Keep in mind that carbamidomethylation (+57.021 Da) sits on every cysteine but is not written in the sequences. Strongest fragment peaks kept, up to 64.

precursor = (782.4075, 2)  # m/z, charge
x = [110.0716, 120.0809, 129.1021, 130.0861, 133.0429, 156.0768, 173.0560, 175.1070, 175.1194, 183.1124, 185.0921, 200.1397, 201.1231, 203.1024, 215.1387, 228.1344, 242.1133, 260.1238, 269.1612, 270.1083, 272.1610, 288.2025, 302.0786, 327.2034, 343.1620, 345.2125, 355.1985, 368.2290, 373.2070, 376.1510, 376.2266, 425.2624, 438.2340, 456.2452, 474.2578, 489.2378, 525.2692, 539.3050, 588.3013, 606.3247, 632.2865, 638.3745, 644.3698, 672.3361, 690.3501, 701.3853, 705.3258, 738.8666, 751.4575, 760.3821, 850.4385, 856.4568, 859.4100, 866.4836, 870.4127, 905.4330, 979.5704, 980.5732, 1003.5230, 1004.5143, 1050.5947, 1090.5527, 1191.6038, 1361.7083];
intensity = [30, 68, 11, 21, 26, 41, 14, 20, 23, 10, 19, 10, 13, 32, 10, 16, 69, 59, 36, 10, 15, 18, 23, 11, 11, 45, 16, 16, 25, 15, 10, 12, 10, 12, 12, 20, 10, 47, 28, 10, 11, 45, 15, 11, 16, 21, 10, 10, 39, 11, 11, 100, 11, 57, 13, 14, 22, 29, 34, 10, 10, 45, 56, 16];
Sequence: TTGLTSFPDYLVLH
Confidence: confident, 99%
Mods: none | Formula: C73H110N16O22 | Theoretical neutral mass: 1562.7981 Da | Bond coverage: 10 of 13 | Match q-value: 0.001 | Cleavage: one end was not made by the enzyme
Peaks accounted for: 856.46 y7 | 242.11 b3-H2O | 120.08 Imm-F | 260.12 b3 | 1191.60 y10 | 345.21 a4 | 1090.55 y9 | 156.08 y1 | 269.16 y2 | 1003.52 y8 | 203.10 b2 | 110.07 Imm-H | 588.30 int(PDYLV) | 373.21 b4 | 701.39 int(PDYLVL) | 175.11 a2 | 489.24 int(PDYL) | 185.09 b2-H2O | 1361.71 y12 | 355.20 b4-H2O | 368.23 y3 | 690.35 b7-H2O | 272.16 int(TGL) | 644.37 y5 | 376.15 int(PDY) | 456.25 b5-H2O | 474.26 b5 | 215.14 int(LT)

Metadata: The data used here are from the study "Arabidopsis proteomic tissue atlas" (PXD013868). Taxon: Arabidopsis thaliana. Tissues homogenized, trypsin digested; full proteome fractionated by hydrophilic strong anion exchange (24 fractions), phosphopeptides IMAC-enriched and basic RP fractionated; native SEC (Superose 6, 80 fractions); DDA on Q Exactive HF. Experimental condition: strain: Columbia-0; genotype: wild type. Digest: trypsin. Spectra from Q Exactive HF, fragmentation method HCD.